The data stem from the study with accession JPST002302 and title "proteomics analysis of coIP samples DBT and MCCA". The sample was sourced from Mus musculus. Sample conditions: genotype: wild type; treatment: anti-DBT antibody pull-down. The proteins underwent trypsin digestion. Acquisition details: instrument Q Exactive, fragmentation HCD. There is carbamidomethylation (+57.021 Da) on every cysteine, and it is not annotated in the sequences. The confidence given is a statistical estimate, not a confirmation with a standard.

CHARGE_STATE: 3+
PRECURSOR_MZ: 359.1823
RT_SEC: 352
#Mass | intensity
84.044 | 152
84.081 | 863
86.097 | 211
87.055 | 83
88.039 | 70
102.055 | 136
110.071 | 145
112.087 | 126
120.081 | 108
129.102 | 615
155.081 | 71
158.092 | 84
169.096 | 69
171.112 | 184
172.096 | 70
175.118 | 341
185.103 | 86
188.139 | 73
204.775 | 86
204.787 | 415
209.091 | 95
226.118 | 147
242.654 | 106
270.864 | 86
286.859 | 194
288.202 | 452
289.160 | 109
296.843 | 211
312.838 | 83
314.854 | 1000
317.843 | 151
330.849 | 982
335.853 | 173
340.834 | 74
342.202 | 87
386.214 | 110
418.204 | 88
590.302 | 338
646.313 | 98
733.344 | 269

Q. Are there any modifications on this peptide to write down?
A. No reportable modification.

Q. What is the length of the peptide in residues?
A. It contains 9 residues.

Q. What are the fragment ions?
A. y1 at 175.12 | y2 at 288.20 | y5 at 646.31 | y6 at 733.34 | y1-17 at 158.09 | Imm-E-18 at 84.04 | Imm-K-17 at 84.08 | Imm-L/I at 86.10 | Imm-N at 87.06 | Imm-D at 88.04 | Imm-E at 102.06 | Imm-R-17 at 112.09

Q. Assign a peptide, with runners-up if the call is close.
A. VDKSNEDLR [very strong]

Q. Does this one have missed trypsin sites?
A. 1 in total, after K3.

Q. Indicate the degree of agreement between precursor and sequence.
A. The m/z calculates to 359.1841, so the error is -5.1 ppm.

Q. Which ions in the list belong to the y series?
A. y1, y2, y5 and y6.